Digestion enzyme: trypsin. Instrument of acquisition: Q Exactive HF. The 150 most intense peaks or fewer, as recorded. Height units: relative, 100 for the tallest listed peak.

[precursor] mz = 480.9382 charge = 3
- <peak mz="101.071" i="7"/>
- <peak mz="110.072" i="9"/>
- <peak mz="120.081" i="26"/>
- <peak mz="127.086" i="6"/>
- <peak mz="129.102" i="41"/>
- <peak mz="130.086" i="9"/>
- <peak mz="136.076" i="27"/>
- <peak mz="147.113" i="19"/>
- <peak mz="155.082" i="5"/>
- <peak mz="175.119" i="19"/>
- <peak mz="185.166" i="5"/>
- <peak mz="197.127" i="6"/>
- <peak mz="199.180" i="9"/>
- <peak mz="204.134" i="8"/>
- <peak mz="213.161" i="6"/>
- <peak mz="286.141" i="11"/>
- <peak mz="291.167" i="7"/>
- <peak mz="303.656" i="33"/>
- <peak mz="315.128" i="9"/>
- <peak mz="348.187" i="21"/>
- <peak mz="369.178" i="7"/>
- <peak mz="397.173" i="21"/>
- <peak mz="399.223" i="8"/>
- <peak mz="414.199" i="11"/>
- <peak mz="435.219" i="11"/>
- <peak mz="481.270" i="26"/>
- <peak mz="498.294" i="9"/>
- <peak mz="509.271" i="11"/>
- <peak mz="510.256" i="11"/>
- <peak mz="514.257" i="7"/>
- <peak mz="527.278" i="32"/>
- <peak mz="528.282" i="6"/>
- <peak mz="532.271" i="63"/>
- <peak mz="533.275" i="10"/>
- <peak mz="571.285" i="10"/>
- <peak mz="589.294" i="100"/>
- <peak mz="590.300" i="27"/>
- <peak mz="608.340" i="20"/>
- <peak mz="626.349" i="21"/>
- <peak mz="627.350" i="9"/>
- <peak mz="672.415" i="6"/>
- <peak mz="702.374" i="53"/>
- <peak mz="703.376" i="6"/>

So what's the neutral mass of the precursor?
M = (m/z − 1.00728) × 3 = 1439.793 Da.

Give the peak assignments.
a1 (101.071); internal-GP-CO (127.086); y1-H2O (129.102); y1-NH3 (130.086); y1 (147.113); internal-GP (155.082); internal-VL-CO (185.166); y2 (204.134); internal-VL (213.161); y7-H2O 2+ (286.141); y3 (291.167); b3 (315.128); y4 (348.187); b4-NH3 (397.173); y9-H2O 2+ (399.223); b4 (414.199); y5 (435.219); b5-H2O (509.271); b5-NH3 (510.256); y6-H2O (514.257); b5 (527.278); b5 isotope (528.282); y6 (532.271); y6 isotope (533.275); y7-H2O (571.285); y7 (589.294); y7 isotope (590.300); b6-H2O (608.340); b6 (626.349); b6 isotope (627.350); y8 (702.374); y8 isotope (703.376)

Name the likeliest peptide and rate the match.
QGEVLVIIGPSGSGK (0.99)

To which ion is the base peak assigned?
The ion observed at m/z 589.294 is y7. It represents the last 7 residues (GPSGSGK), charge 1+.

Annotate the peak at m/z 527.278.
m/z 527.278 is assigned as b5, that is, the first 5 residues (QGEVL), charge 1+.

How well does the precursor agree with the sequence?
Since the calculated m/z is 480.9401, the error works out to -3.9 ppm.

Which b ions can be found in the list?
b3, b4, b5 and b6.